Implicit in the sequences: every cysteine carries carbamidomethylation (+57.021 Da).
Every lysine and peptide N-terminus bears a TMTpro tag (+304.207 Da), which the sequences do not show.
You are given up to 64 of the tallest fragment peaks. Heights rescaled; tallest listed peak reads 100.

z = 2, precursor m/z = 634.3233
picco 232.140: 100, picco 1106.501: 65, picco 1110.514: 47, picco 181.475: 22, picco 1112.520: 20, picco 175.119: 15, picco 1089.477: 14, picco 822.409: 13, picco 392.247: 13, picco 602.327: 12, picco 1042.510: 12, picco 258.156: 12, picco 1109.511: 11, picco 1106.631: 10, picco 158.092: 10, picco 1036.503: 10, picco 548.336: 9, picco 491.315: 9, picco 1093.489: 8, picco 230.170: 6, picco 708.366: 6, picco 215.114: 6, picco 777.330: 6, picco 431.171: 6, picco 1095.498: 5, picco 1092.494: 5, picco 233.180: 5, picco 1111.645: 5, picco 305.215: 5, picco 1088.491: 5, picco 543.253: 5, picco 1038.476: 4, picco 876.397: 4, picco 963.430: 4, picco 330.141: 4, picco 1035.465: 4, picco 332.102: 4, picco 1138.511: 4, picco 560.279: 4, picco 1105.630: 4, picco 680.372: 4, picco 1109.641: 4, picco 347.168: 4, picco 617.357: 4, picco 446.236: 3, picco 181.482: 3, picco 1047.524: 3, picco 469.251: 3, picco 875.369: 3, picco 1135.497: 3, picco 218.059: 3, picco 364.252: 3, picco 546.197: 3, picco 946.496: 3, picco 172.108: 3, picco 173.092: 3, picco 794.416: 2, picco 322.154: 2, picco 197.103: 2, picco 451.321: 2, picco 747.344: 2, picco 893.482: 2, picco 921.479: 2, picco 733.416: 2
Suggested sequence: SVGCNVDGR
Confidence: firm
Competing matches: none
Error: +0.7 ppm
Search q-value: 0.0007
Residues the ladder does not order: none
Peak identities: 232.140 -> y(2), 175.119 -> y(1), 822.409 -> b(5), 392.247 -> b(1), 158.092 -> y(1)-NH3, 1036.503 -> b(7), 548.336 -> b(3), 491.315 -> b(2), 708.366 -> b(4), 215.114 -> y(2)-NH3, 777.330 -> y(7), 431.171 -> internal VGCN, 305.215 -> cleaved tag, 543.253 -> y(5)-NH3, 876.397 -> y(8), 330.141 -> y(3)-NH3, 332.102 -> internal GCN, 560.279 -> y(5), 680.372 -> a(4), 347.168 -> y(3), 446.236 -> y(4), 364.252 -> a(1), 794.416 -> a(5), 893.482 -> a(6), 921.479 -> b(6)

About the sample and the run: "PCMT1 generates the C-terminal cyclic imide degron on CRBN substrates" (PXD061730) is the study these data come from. Species in the dataset: Homo sapiens and Mus musculus. Urea lysis, reduction and alkylation, methanol-chloroform precipitation, Lys-C/trypsin digestion, TMTpro 16-plex labelling, high-pH reverse-phase fractionation into 20 pooled fractions, LC-MS/MS on an Orbitrap Eclipse. Recorded for this sample: run type: fraction series; material: hippocampus; tmt channels: wild type and Crbn knockout mice (4 each); fraction: 14. Digestion was done with trypsin. Run on Orbitrap Eclipse, fragmented with HCD.